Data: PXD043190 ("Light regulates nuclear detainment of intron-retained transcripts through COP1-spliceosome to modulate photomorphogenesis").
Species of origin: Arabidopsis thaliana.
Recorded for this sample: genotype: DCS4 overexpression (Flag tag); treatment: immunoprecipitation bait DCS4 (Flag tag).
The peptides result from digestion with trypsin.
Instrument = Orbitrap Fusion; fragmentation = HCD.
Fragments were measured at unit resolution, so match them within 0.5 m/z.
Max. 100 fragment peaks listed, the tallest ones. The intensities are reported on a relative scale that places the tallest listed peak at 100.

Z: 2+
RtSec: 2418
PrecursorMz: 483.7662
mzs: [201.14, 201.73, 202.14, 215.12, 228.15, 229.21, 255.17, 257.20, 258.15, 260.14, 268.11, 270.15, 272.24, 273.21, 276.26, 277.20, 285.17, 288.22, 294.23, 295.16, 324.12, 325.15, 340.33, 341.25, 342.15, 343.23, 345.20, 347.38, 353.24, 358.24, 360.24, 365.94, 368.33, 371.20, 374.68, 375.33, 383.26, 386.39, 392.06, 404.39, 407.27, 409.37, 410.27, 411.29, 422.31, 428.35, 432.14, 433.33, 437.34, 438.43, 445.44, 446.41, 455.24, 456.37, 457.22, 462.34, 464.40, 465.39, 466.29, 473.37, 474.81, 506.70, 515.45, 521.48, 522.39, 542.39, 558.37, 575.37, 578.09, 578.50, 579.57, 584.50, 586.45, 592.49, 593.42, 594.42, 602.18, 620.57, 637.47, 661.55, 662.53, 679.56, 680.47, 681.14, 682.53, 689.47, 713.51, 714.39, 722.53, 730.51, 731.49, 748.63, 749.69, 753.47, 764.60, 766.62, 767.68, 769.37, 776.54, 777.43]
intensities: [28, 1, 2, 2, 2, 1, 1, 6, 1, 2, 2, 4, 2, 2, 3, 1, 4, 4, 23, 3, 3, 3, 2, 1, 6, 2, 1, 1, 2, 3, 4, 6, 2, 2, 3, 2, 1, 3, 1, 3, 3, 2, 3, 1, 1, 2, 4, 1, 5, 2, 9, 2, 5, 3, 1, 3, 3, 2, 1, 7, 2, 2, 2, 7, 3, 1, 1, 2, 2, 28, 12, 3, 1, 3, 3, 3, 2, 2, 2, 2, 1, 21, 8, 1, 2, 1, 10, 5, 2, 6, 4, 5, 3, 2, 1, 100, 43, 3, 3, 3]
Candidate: SLSTGGGIFK (0.99)
PTMs: none; Elemental formula: C43H71N11O14; Monoisotopic mass: 965.5182 Da; Explained intensity: 58%; Bond coverage: 7 of 9; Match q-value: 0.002; Stretches of unproven order: S1-L2, F9-K10
Assignments: b2 = 201.14; b3 = 288.22; y2 = 294.23; y3 = 407.27; b5-H2O = 428.35; y4 = 464.40; y5 = 521.48; y5+i = 522.39; y6 = 578.50; y6+i = 579.57; y7-H2O = 661.55; y7-H2O+i = 662.53; y7 = 679.56; y7+i = 680.47; y8-H2O = 748.63; y8-H2O+i = 749.69; y8 = 766.62; y8+i = 767.68